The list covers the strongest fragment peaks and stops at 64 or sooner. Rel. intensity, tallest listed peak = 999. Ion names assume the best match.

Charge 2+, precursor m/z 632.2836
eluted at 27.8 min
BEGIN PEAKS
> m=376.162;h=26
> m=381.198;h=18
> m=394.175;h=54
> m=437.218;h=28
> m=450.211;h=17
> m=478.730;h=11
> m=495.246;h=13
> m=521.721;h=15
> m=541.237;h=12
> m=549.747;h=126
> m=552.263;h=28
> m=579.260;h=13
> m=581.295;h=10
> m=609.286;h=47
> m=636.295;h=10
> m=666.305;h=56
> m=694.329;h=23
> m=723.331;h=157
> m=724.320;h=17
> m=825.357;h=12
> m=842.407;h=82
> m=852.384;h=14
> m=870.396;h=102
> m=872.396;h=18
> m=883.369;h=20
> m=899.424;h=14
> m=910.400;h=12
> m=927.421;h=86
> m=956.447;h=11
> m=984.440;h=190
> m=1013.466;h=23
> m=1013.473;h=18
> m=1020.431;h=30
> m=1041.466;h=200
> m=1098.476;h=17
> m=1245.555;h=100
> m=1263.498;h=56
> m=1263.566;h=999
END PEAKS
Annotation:
394.175 → y_5
541.237 → y_6 +F
883.369 → y_12
1020.431 → y_13 +H
381.198 → b_3 +SRH
495.246 → b_5 +GG
552.263 → b_6 +G
609.286 → b_7 +G
666.305 → b_8 +G
723.331 → b_9 +G
870.396 → b_10 +F
927.421 → b_11 +G
984.440 → b_12 +G
1041.466 → b_13 +G
1098.476 → b_14 +G
549.747 → b_14(2+)
852.384 → b_10-H2O
910.400 → b_11-NH3
842.407 → a_10
899.424 → a_11
956.447 → a_12
1013.466 → a_13
1263.566 → parent
Candidate peptides:
1. SRHGGGGGGFGGGGF	0.99
Mods: none
Calculated mass: 1262.5541 Da
Precursor error: -1.1 ppm
Bonds covered: 12 of 14
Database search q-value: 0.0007
Protein match: Keratin, type II cytoskeletal 2 epidermal (KRT2, P35908)
Organism: Homo sapiens
Measured neutral mass: 1262.553 Da
Residues whose order the peaks leave open: S1-R2

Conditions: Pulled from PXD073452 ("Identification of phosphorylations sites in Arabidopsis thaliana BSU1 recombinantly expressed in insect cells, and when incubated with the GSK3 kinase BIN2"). Sample origin: Arabidopsis thaliana. The study maps in vitro phosphorylation sites of the Arabidopsis phosphatase BSU1 (Kelch domain, phosphatase domain and full-length protein) expressed in baculovirus-infected insect cells. The proteins were analysed alone (control) or after incubation with the GSK3 kinase BIN2 expressed in E. coli, with ATP and MgCl2. Digestion enzyme: chymotrypsin.